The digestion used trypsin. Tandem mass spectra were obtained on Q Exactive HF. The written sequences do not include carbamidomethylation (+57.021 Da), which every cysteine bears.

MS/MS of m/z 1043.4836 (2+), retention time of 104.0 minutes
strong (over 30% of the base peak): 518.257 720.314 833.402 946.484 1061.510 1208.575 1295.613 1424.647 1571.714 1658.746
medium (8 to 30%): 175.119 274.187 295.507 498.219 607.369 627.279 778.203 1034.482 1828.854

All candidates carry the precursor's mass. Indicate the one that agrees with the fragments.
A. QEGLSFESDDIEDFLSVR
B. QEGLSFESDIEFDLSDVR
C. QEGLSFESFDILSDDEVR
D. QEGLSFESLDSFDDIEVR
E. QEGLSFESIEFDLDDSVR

Answer: C

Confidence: 99%
Ions assigned: 1295.613 y11, 1658.746 y14, 946.484 y8, 833.402 y7, 720.314 y6, 1208.575 y10, 1424.647 y12, 1571.714 y13, 1061.510 y9, 518.257 y4, 1034.482 prec-H2O++, 1828.854 y16, 498.219 b5-NH3, 175.119 y1, 274.187 y2